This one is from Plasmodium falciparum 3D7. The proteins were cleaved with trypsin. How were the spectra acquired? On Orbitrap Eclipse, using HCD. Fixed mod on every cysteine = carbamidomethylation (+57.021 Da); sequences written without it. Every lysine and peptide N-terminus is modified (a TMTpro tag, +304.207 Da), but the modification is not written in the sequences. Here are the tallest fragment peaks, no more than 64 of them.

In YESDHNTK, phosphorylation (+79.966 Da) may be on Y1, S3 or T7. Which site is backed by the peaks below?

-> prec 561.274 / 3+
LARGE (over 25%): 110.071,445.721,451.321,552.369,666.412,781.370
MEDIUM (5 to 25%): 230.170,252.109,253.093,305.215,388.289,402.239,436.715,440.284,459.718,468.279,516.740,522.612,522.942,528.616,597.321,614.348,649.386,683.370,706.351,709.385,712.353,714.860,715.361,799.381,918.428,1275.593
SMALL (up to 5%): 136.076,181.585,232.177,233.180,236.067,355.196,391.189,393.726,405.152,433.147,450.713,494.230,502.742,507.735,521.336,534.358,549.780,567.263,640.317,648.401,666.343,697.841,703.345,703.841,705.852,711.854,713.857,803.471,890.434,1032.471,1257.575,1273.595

The modification is on S3: YES[Phospho]DHNTK. Modification at S3 explains b1 at 468.279 and b2 at 597.321; modification at Y1 does not. Fits S3, not T7: y4++ at 402.239, y2 at 552.369 and y3 at 666.412.

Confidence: almost certain, 99%
Assignments: 110.071 imm H; 136.076 imm Y; 252.109 int(HN); 253.093 int(DH); 305.215 cleaved tag; 393.726 y4-NH3++; 402.239 y4++; 440.284 a1; 451.321 y1; 459.718 b5-H3PO4++; 468.279 b1; 516.740 b6-H3PO4++; 528.616 parent-H3PO4+++; 534.358 y2-H2O; 552.369 y2; 567.263 b7-H3PO4++; 597.321 b2; 648.401 y3-H2O; 649.386 y3-NH3; 666.343 b3-H3PO4; 666.412 y3; 781.370 b4-H3PO4; 803.471 y4; 918.428 b5-H3PO4; 1032.471 b6-H3PO4